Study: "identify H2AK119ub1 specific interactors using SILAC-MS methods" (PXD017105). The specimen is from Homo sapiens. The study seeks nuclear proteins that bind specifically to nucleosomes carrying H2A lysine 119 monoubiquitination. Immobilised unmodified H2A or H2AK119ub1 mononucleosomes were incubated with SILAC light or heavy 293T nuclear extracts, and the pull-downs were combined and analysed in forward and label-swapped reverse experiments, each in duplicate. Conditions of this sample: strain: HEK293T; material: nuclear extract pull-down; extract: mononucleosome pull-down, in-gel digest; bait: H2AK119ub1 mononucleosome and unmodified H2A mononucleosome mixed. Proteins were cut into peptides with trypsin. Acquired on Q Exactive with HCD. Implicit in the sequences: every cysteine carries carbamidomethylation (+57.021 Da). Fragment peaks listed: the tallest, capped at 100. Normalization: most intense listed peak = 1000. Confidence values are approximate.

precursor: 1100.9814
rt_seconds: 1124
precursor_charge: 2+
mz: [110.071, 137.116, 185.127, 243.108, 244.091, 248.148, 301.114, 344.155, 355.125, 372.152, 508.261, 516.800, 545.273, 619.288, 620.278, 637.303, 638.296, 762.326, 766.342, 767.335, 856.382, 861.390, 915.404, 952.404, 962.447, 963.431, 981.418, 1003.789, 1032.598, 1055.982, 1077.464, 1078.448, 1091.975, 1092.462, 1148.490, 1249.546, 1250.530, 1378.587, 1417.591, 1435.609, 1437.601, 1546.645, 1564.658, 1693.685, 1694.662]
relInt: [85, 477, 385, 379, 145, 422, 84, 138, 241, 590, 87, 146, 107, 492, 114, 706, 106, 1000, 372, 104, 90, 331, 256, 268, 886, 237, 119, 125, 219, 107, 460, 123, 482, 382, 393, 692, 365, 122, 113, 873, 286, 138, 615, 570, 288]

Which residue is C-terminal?
It is arginine (R).

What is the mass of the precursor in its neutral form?
The calculation (m/z − 1.00728) × 2 returns 2199.948 Da.

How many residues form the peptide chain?
Peptide length = 20 residues.

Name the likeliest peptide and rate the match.
  AGNEK[Label:13C(6)15N(2)]EEGETADTVGCCSLR[Label:13C(6)15N(4)] 99%

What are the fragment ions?
- y1, 185.127
- b3, 243.108
- NE internal, 244.091
- GNE internal, 301.114
- a4, 344.155
- b4-NH3, 355.125
- b4, 372.152
- b5, 508.261
- y4, 545.273
- b6-H2O, 619.288
- b6-NH3, 620.278
- b6, 637.303
- y6, 762.326
- b7, 766.342
- y7, 861.390
- y16++, 915.404
- b9, 952.404
- y8, 962.447
- y9, 1077.464
- p-H2O++, 1091.975
- p-NH3++, 1092.462
- y10, 1148.490
- y11, 1249.546
- y12, 1378.587
- y13-H2O, 1417.591
- y13, 1435.609
- y14-H2O, 1546.645
- y14, 1564.658
- y15, 1693.685